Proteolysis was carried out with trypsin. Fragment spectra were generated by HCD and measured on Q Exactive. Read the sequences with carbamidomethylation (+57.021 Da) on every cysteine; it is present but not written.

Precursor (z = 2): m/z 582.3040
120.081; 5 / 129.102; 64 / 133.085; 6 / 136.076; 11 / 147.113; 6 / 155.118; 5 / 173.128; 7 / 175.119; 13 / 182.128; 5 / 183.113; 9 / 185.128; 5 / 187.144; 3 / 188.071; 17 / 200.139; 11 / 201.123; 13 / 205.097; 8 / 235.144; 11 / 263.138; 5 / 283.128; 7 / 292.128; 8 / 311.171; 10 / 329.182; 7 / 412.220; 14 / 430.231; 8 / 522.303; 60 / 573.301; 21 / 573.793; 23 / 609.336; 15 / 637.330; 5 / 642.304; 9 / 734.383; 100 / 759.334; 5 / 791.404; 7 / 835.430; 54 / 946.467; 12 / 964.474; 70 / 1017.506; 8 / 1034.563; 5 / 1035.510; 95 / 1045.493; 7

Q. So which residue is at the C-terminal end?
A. Arginine (R)

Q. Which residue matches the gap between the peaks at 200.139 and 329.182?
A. The gap amounts to 129.043; the matching residue is glutamate (E) at residue mass 129.043.

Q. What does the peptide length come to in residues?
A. The peptide is 10 residues long.

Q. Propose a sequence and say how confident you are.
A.
#1 KAETPDFSIR (very high, 99%)

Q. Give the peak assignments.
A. [(120.081, "F immonium"), (173.128, "internal-SI-28"), (175.119, "y1"), (182.128, "b2-18"), (183.113, "b2-17"), (200.139, "b2"), (201.123, "internal-SI"), (311.171, "b3-18"), (329.182, "b3"), (412.220, "b4-18"), (430.231, "b4"), (522.303, "y4"), (573.301, "p-18^2+"), (573.793, "p-17^2+"), (637.330, "y5"), (642.304, "b6"), (734.383, "y6"), (835.430, "y7"), (946.467, "y8-18"), (964.474, "y8"), (1017.506, "y9-18"), (1035.510, "y9")]

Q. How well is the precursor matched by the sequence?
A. With a calculated m/z of 582.3064, the error comes to -4.1 ppm.

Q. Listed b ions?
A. b2, b3, b4 and b6.